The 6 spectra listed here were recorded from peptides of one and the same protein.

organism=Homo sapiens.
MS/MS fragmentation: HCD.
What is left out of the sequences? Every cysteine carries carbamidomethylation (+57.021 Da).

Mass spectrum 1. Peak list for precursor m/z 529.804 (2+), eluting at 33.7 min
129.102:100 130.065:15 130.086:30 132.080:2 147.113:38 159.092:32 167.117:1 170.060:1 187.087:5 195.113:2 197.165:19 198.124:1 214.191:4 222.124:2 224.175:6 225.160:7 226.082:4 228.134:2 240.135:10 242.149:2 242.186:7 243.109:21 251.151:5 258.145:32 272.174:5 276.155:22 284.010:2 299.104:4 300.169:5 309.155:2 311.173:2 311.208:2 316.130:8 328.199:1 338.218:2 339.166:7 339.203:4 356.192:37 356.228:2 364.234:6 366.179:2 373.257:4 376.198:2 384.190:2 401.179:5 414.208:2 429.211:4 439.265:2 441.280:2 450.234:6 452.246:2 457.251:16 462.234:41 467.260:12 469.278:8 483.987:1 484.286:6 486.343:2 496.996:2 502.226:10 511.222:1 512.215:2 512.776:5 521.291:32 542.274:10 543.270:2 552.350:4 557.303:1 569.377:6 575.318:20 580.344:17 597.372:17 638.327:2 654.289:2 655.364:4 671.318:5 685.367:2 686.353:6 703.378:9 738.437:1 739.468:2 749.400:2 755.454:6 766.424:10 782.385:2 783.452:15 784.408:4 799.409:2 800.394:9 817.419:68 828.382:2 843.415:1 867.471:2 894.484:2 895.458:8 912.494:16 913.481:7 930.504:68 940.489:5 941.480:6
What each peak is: y1 = 147.113; y2 = 276.155; y3 = 462.234; y4 = 575.318; y5 = 703.378; y6 = 817.419; y7 = 930.504; b2 = 242.186; b3 = 356.228; b4 = 484.286; b5 = 597.372; b6 = 783.452; b7 = 912.494; y1-H2O = 129.102; y1-NH3 = 130.086; y2-H2O = 258.145; y4-H2O = 557.303; y5-H2O = 685.367; y5-NH3 = 686.353; y6-H2O = 799.409; y6-NH3 = 800.394; y7-NH3 = 913.481; b2-H2O = 224.175; b2-NH3 = 225.160; b3-H2O = 338.218; b3-NH3 = 339.203; b4-NH3 = 467.260; b5-NH3 = 580.344; b6-NH3 = 766.424; b7-H2O = 894.484; b7-NH3 = 895.458; a2 = 214.191; a5 = 569.377; a6 = 755.454; prec-NH3++ = 521.291; int(LN) = 228.134; int(QL) = 242.149; int(NQ) = 243.109; int(LW-CO) = 272.174; int(LW) = 300.169; int(WE) = 316.130; int(LNQ) = 356.192; int(LWE) = 429.211; int(LNQL) = 469.278; int(NQLW) = 542.274; Imm-W = 159.092
Peptide: KLNQLWEK
How sure: secure, 99%
Close rivals: none

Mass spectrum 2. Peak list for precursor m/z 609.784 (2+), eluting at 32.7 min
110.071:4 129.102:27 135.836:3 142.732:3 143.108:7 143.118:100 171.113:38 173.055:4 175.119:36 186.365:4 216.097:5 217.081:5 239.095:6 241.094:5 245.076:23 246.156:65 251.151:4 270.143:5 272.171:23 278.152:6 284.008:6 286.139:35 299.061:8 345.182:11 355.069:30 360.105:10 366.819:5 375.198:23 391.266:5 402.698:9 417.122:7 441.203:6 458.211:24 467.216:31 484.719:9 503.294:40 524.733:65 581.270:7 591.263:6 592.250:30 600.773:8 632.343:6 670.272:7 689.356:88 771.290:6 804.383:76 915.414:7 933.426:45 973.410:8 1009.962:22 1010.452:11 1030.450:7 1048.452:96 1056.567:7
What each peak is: y1 = 175.119; y2 = 246.156; y3 = 375.198; y4 = 503.294; y6 = 689.356; y6++ = 345.182; y7 = 804.383; y7++ = 402.698; y8 = 933.426; y8++ = 467.216; y9 = 1048.452; y9++ = 524.733; y10++ = 581.270; b2 = 171.113; b3 = 286.139; b9 = 973.410; y8-H2O = 915.414; y8-H2O++ = 458.211; y9-H2O = 1030.450; a2 = 143.118; prec-H2O++ = 600.773; int(DG) = 173.055; int(DE-CO) = 217.081; int(DE) = 245.076; int(DED) = 360.105; int(DEDG) = 417.122
Peptide: GLDEDGEKEAR
How sure: secure, 99%
Close rivals: none

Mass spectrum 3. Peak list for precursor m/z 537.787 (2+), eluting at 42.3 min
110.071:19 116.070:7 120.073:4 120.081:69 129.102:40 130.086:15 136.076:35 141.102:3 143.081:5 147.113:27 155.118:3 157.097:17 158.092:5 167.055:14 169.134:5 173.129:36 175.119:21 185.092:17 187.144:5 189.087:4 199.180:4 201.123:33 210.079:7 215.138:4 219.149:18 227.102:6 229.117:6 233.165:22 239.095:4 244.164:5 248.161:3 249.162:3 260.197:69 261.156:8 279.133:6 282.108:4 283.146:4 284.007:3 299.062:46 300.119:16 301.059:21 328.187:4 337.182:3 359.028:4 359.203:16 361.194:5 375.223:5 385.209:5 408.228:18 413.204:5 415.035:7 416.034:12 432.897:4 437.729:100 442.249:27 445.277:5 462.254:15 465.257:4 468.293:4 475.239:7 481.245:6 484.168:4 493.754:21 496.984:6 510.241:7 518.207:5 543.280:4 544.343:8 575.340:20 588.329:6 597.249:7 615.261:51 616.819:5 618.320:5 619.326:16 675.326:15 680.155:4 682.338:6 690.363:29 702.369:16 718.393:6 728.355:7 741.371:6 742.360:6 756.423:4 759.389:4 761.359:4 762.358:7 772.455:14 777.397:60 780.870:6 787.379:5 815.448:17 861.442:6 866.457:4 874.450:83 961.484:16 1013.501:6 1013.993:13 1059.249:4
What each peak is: y1 = 147.113; y2 = 260.197; y3 = 375.223; y4 = 462.254; y5 = 575.340; y6 = 690.363; y7 = 777.397; y8 = 874.450; y8++ = 437.729; y9 = 961.484; y9++ = 481.245; b2 = 201.123; b4 = 385.209; y1-H2O = 129.102; y1-NH3 = 130.086; y7-H2O = 759.389; b7-H2O = 682.338; a2 = 173.129; int(PSD-H2O) = 282.108; int(PSD) = 300.119; int(PSDL) = 413.204; int(PSDLSD) = 615.261
Peptide: ISPSDLSDIK
How sure: secure, 99%
Close rivals: none

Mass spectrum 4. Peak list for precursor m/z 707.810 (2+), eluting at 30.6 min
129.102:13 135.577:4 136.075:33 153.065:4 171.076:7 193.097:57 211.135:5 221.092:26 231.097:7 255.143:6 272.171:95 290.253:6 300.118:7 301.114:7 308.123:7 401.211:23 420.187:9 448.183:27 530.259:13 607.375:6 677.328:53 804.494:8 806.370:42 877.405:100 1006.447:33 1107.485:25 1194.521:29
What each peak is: y2 = 272.171; y3 = 401.211; y4 = 530.259; y5 = 677.328; y6 = 806.370; y7 = 877.405; y8 = 1006.447; y9 = 1107.485; y10 = 1194.521; b2 = 221.092; b3 = 308.123; y2-NH3 = 255.143; a2 = 193.097; int(TE) = 231.097; Imm-Y = 136.075
Peptide: GYSTEAEFEEPR
How sure: secure, 99%
Close rivals: none

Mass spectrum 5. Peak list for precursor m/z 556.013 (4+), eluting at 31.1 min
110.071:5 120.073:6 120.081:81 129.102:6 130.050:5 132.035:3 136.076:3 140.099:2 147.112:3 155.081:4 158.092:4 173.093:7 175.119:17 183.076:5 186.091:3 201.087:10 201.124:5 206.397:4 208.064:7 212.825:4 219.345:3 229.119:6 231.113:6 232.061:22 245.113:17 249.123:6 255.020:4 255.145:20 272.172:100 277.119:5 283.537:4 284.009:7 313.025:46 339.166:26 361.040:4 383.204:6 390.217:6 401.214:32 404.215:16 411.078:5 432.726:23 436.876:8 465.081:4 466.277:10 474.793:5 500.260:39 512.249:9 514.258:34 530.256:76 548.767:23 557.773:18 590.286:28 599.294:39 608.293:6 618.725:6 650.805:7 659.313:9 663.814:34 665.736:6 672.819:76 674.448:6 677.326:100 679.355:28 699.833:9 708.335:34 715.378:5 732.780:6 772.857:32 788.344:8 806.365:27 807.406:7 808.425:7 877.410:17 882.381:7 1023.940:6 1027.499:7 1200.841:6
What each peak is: y1 = 175.119; y2 = 272.172; y3 = 401.214; y4 = 530.256; y5 = 677.326; y5++ = 339.166; y6 = 806.365; y7 = 877.410; b6++ = 404.215; b7++ = 432.726; b8 = 1027.499; b8++ = 514.258; b9++ = 557.773; b10++ = 608.293; b11++ = 672.819; b12++ = 708.335; b13++ = 772.857; b17++ = 1023.940; y1-NH3 = 158.092; y2-NH3 = 255.145; y3-H2O = 383.204; y4-H2O = 512.249; y5-H2O = 659.313; y6-H2O = 788.344; b9-H2O++ = 548.767; b10-H2O++ = 599.294; b11-H2O++ = 663.814; b12-NH3++ = 699.833; int(EA-CO) = 173.093; int(EA-H2O) = 183.076; int(EA) = 201.087; int(EF-CO) = 249.123; int(EF) = 277.119; Imm-H = 110.071; Imm-F = 120.081; Imm-Y = 136.076
Peptide: [+43.0058]-RRVSHQGYSTEAEFEEPR
How sure: secure, 99%
Close rivals: none

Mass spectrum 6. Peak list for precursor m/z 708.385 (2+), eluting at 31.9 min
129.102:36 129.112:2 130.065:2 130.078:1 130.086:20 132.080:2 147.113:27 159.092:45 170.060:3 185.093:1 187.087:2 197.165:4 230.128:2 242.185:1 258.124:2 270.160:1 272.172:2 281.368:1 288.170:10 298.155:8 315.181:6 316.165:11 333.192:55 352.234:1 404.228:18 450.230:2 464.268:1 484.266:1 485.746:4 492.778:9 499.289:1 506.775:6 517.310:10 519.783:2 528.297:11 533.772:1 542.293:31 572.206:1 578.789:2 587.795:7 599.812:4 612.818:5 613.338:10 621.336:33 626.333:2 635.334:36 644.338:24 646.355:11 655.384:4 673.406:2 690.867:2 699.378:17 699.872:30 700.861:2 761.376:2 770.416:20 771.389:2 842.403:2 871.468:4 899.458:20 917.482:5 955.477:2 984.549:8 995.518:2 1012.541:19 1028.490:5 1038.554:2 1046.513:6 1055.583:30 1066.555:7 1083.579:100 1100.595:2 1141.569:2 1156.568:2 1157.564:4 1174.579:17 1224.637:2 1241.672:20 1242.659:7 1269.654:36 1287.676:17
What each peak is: y1 = 147.113; y2 = 333.192; y3 = 404.228; y4 = 517.310; y5 = 646.355; y6 = 761.376; y7 = 917.482; y8 = 1046.513; y9 = 1174.579; y9++ = 587.795; y10 = 1287.676; y10++ = 644.338; b2 = 242.185; b4 = 499.289; b5 = 655.384; b6 = 770.416; b7 = 899.458; b7++ = 450.230; b8 = 1012.541; b8++ = 506.775; b9 = 1083.579; b9++ = 542.293; b10 = 1269.654; b10++ = 635.334; y1-H2O = 129.102; y1-NH3 = 130.086; y2-H2O = 315.181; y2-NH3 = 316.165; y9-H2O = 1156.568; y9-NH3 = 1157.564; y9-H2O++ = 578.789; b3-H2O = 352.234; b8-NH3 = 995.518; b9-NH3 = 1066.555; b9-NH3++ = 533.772; b10-H2O++ = 626.333; a7 = 871.468; a8 = 984.549; a9 = 1055.583; prec-H2O++ = 699.378; prec-NH3++ = 699.872; int(AW-CO) = 230.128; int(AW) = 258.124; Imm-R = 129.112; Imm-W = 159.092
Peptide: KIQERDELAWK
How sure: secure, 99%
Close rivals: none

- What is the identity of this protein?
  Alpha-2-macroglobulin receptor-associated protein (LRPAP1, P30533).

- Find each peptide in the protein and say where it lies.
  KLNQLWEK (58-65), KIQERDELAWK (84-94), GLDEDGEKEAR (100-110), ISPSDLSDIK (204-213), RRVSHQGYSTEAEFEEPR (239-256), GYSTEAEFEEPR (245-256).

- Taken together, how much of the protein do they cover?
  Coverage = 58/357 residues = 16%.